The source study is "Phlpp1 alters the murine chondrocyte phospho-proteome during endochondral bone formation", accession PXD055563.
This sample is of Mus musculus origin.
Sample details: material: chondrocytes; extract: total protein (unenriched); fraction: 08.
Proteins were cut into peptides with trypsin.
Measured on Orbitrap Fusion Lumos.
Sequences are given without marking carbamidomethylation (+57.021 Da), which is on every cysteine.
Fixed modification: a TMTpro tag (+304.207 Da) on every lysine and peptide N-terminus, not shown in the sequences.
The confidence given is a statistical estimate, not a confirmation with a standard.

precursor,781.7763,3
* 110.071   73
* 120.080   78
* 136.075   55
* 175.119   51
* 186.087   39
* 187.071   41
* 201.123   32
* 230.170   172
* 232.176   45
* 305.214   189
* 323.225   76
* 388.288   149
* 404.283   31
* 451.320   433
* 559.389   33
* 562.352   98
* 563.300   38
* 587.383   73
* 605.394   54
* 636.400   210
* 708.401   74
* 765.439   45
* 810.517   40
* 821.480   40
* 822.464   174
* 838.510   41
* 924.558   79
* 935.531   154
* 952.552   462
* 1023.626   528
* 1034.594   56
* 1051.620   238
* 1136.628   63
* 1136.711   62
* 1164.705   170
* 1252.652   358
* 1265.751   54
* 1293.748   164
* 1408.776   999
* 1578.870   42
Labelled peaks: y1 +K (451.320) | y3 +GQ (636.400) | y4 +E (765.439) | y5 +G (822.464) | b4 (838.510) | b5 +N (952.552) | b6 +V (1051.620) | b7 +L (1164.705) | b8 +E (1293.748) | b9 +D (1408.776) | b11 +LG (1578.870) | y2-NH3 (562.352) | b3-NH3 (708.401) | b4-NH3 (821.480) | b6-NH3 (1034.594) | a4 (810.517) | a5 (924.558) | a6 (1023.626) | a7 (1136.711) | a8 (1265.751) | int(GQ) (186.087) | int(GE) (187.071) | Imm-Y (136.075) | tag ion (305.214)
Best candidate: RYTLNVLEDLGEGQK
Est. probability: 99%
Other contenders: none
Chemical formula: C91[13C]14H173N23[15N]4O32 | Theoretical neutral mass: 2342.3091 Da | Error: -0.9 ppm | Matched intensity: 75% | Bonds covered: 10 of 14 | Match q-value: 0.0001 | Taxon: Mus musculus | Order taken from the database: R1-L4, G13-Q14